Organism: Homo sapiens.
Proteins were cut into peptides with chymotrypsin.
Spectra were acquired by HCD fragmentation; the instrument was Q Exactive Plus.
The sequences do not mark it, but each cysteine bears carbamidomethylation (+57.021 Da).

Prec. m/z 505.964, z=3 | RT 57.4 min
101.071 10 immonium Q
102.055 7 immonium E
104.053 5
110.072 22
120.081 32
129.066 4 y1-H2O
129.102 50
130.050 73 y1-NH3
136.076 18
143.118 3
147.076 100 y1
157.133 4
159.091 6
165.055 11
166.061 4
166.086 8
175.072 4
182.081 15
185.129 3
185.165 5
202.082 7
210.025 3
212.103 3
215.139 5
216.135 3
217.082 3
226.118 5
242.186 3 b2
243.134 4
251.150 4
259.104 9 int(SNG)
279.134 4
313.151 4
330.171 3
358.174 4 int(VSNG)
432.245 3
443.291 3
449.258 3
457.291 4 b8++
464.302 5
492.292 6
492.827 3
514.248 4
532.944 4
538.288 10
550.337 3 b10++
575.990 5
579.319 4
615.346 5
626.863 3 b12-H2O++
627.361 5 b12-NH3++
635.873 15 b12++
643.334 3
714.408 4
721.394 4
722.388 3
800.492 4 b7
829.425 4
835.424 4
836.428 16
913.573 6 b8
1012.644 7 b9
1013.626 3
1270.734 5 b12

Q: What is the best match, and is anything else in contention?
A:
1) KIKITSELVSNGVQ (confidence 99%)

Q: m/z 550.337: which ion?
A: That's b10++ at m/z 550.337, in other words the first 10 residues (KIKITSELVS), charge 2+.

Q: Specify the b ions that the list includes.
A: b2, b7, b8, b9, b10 and b12.

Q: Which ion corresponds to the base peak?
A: The m/z 147.076 peak is y1, meaning the last residue (Q), charge 1+.

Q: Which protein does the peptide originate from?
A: Septin-6 (SEPTIN6, Q14141), residues 198 to 211.